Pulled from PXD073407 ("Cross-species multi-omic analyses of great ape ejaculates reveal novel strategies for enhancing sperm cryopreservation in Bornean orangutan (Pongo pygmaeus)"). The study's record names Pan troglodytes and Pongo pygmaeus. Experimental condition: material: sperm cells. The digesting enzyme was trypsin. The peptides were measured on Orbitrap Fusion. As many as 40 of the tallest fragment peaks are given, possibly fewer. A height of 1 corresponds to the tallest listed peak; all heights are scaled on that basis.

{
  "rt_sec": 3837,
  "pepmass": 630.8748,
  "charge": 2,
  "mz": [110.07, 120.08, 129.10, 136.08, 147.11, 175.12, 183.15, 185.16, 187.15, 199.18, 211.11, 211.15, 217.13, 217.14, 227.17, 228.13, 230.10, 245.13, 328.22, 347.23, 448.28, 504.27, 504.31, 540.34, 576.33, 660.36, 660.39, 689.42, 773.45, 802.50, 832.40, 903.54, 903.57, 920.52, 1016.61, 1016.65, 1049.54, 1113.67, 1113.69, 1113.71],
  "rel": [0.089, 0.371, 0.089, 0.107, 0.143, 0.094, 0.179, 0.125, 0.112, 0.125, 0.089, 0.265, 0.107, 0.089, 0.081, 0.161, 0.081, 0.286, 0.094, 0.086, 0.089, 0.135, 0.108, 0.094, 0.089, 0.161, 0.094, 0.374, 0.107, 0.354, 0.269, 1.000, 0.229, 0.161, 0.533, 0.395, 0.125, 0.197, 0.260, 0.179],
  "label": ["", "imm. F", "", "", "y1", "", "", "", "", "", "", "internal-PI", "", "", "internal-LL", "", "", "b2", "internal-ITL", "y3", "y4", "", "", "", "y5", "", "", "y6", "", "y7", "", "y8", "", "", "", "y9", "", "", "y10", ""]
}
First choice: FPITLLQTSLK [very high]
Modified residues: none
Chemical formula: C60H101N13O16
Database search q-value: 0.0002
Neutral mass: 1259.735 Da